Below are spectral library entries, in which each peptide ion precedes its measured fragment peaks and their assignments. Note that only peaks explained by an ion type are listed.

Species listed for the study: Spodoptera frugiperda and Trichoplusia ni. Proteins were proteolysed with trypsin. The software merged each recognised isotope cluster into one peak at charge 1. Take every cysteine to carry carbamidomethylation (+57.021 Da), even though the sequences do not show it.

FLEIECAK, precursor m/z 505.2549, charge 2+
120.081 | 100 <imm F>
233.165 | 49 <a2+>
749.349 | 21 <y6+>
378.181 | 20 <y3+>
129.102 | 18 <y1-H2O+>
147.113 | 12 <y1+>
620.308 | 12 <y5+>
507.224 | 12 <y4+>
261.160 | 11 <b2+>
731.339 | 9 <y6-H2O+>
215.139 | 9 <internal LE-CO>
243.134 | 8 <internal LE>
218.150 | 7 <y2+>
489.213 | 7 <y4-H2O+>
130.087 | 6 <y1-NH3+>
862.433 | 6 <y7+>
290.081 | 4 <internal EC>
133.043 | 4 <imm C(cam)>
225.123 | 4 <internal LE-H2O>
354.167 | 3 <internal EIE-H2O>
403.165 | 3 <internal IEC>
232.075 | 3 <internal CA>
372.177 | 3 <internal EIE>
390.201 | 3 <b3+>
361.117 | 2 <internal ECA>
200.139 | 2 <y2-H2O+>
204.080 | 2 <internal CA-CO>
201.124 | 1 <y2-NH3+>
P(correct): 99%